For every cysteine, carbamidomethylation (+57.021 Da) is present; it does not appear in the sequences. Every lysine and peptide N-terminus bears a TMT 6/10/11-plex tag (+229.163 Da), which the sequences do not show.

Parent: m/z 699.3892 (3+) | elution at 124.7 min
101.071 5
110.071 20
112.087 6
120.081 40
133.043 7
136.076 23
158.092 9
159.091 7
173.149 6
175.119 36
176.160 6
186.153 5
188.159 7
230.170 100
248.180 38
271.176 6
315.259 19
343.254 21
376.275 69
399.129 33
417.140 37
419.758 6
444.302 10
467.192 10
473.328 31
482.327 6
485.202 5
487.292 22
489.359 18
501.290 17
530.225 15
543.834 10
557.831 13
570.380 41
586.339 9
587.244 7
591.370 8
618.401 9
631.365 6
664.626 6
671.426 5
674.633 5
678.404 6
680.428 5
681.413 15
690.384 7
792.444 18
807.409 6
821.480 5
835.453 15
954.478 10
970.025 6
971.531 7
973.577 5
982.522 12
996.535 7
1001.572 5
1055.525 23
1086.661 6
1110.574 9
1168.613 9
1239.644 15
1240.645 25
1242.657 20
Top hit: LRPQNYLFGCELK
Reliability: 90%
Modified residues: only the fixed ones | Precursor error: -9.4 ppm | Explained intensity: 41% | Backbone bonds with an ion: 8 of 12 | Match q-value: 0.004 | From protein: Nucleophosmin (Npm1, Q61937) | Location: 12-24 | Taxon: Mus musculus | Peptide ends: one end was not made by the enzyme | Order taken from the database: R2-N5, G9-C10
Peak annotations:
| m/z | ion |
|---|---|
| 101.07 | imm Q |
| 112.09 | imm R-NH3 |
| 120.08 | imm F |
| 133.04 | imm C(cam) |
| 136.08 | imm Y |
| 230.17 | whole tag |
| 315.26 | a1 |
| 343.25 | b1 |
| 376.28 | y1 |
| 419.76 | b5++ |
| 482.33 | b2-NH3 |
| 489.36 | y2 |
| 501.29 | b6++ |
| 557.83 | b7++ |
| 618.40 | y3 |
| 631.37 | b8++ |
| 821.48 | b5-NH3 |
| 835.45 | y5 |
| 973.58 | a6 |
| 982.52 | y6 |
| 1001.57 | b6 |

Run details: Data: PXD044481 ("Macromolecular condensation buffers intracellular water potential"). Taxonomy: Mus musculus. Conditions of this sample: material: primary lung fibroblasts; tmt channels: control, hypoosmotic, hyperosmotic, low temperature, high temperature (duplicates) mixed in one run. Cleaved with trypsin. How were the spectra acquired? On Q Exactive, using HCD.